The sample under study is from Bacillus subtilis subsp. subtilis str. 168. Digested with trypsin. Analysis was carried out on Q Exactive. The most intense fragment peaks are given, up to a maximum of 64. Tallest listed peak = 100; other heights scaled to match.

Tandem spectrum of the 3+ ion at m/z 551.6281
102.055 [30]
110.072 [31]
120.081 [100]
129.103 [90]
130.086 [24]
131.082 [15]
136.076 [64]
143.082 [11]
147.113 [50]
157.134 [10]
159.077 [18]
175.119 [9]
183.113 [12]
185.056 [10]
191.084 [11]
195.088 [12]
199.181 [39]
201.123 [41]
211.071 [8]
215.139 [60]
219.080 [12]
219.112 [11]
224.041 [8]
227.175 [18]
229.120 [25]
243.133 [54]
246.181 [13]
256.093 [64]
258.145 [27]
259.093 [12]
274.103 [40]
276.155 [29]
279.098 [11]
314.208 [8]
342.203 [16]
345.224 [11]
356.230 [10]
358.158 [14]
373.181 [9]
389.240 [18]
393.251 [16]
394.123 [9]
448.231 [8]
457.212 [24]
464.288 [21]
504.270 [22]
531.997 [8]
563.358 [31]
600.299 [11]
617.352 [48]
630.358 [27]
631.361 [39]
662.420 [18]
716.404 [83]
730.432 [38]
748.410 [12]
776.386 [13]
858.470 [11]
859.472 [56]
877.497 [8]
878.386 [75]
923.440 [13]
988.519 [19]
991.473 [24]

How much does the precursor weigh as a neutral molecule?
Neutral mass: 1651.862 Da; formula: (m/z − 1.00728) × 3.

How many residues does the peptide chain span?
Number of residues: 14.

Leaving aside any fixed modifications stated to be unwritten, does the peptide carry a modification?
No modification to report.

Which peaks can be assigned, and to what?
mz,ion
147.113,y1 +K
276.155,y2 +E
389.240,y3 +I
504.270,y4 +D
617.352,y5 +I
730.432,y6 +I
877.497,y7 +F
159.077,b2 +TG
923.440,b8
129.103,y1-H2O
130.086,y1-NH3
258.145,y2-H2O
448.231,b5-H2O
131.082,a2
342.203,IID internal
358.158,DIE internal
102.055,immonium E
110.072,immonium H
120.081,immonium F
136.076,immonium Y

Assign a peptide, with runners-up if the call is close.
TGLGHYFFIIDIEK - high

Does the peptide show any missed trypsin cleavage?
None were missed.

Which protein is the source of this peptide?
Prephenate dehydratase (pheA, P21203), residues 240 to 253.